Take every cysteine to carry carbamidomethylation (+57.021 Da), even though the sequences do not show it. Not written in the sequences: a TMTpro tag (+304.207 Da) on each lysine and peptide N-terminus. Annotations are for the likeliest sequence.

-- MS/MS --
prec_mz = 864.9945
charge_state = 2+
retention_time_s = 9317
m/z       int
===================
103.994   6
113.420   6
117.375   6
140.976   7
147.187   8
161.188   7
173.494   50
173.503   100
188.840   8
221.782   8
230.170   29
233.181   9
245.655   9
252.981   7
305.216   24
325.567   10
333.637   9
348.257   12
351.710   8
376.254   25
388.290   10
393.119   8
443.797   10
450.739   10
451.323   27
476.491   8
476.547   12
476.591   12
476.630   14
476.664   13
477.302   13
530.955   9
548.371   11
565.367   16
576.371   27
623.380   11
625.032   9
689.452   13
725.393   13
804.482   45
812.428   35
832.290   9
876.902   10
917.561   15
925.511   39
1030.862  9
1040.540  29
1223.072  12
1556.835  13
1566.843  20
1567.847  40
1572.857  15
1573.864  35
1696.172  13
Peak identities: 451.32 -> y1; 565.37 -> y2; 725.39 -> y3; 812.43 -> y4; 925.51 -> y5; 1040.54 -> y6; 376.25 -> b1; 477.30 -> b2; 576.37 -> b3; 689.45 -> b4; 804.48 -> b5; 917.56 -> b6; 348.26 -> a1; 548.37 -> a3; 305.22 -> cleaved tag
Candidate sequences: {"ATVLDLSCNK": "very strong"}
Chemical formula: C62[13C]14H131N15[15N]4O23S
Calculated monoisotopic mass: 1727.9737 Da
Error: +0.4 ppm
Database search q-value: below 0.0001
From protein: Leucine-rich repeat-containing protein 59 (Lrrc59, Q922Q8)
Taxon: Mus musculus
Measured neutral mass: 1727.974 Da
Residues whose order the peaks leave open: none

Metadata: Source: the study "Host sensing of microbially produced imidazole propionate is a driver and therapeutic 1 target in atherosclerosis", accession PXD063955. Source organism: Mus musculus. Enzymatic digestion was performed using trypsin. The instrument in this experiment was Orbitrap Fusion; ions were fragmented by HCD.